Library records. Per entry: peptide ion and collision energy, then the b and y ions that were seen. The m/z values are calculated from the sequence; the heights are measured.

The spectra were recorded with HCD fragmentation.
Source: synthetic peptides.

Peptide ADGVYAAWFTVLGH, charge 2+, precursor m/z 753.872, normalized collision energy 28
156.077/34.01 <y1>
187.071/12.00 <b2>
213.098/28.00 <y2>
244.093/64.99 <b3>
326.182/30.00 <y3>
343.161/54.98 <b4>
425.251/14.00 <y4>
506.225/18.99 <b5>
526.298/33.01 <y5>
577.262/18.01 <b6>
582.795/7.00 <y10²⁺>
648.299/13.00 <b7>
673.367/41.99 <y6>
834.378/5.00 <b8>
859.446/62.01 <y7>
930.483/71.00 <y8>
1001.520/58.01 <y9>
1164.584/100.00 <y10>

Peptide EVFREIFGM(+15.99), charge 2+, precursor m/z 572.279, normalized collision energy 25
166.053/100.00 <y1>
223.075/93.02 <y2>
229.118/9.00 <b2>
370.143/50.98 <y3>
458.223/2.00 <y7²⁺>
483.227/3.00 <y4>
489.756/1.00 <b8²⁺>
507.758/1.00 <y8²⁺>
532.288/3.00 <b4>
661.330/4.00 <b5>
768.371/5.00 <y6>
774.414/32.01 <b6>
915.439/25.00 <y7>
921.483/42.99 <b7>
978.504/22.00 <b8>

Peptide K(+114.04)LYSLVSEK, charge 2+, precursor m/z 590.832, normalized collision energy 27
147.113/6.00 <y1>
276.155/5.00 <y2>
356.229/23.00 <b2>
363.187/21.00 <y3>
462.256/10.00 <y4>
519.293/15.00 <b3>
575.340/5.00 <y5>
606.325/2.00 <b4>
662.372/24.00 <y6>
719.409/7.00 <b5>
818.477/10.00 <b6>
825.435/100.00 <y7>
905.509/4.00 <b7>
938.519/18.01 <y8>
1034.552/4.00 <b8>

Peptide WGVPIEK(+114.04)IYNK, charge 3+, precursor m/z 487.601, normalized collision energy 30
147.113/21.00 <y1>
244.108/52.98 <b2>
261.156/41.99 <y2>
269.155/2.00 <y4²⁺>
343.176/21.00 <b3>
390.224/10.00 <y5²⁺>
424.219/68.99 <y3>
440.229/16.00 <b4>
454.745/7.00 <y6²⁺>
511.287/2.00 <y7²⁺>
519.293/4.00 <b8²⁺>
537.303/60.01 <y4>
553.313/10.00 <b5>
559.814/100.00 <y8²⁺>
609.348/6.00 <y9²⁺>
682.356/6.00 <b6>
779.441/40.99 <y5>
908.484/46.00 <y6>
924.494/4.00 <b7>
1021.568/9.00 <y7>
1118.620/9.00 <y8>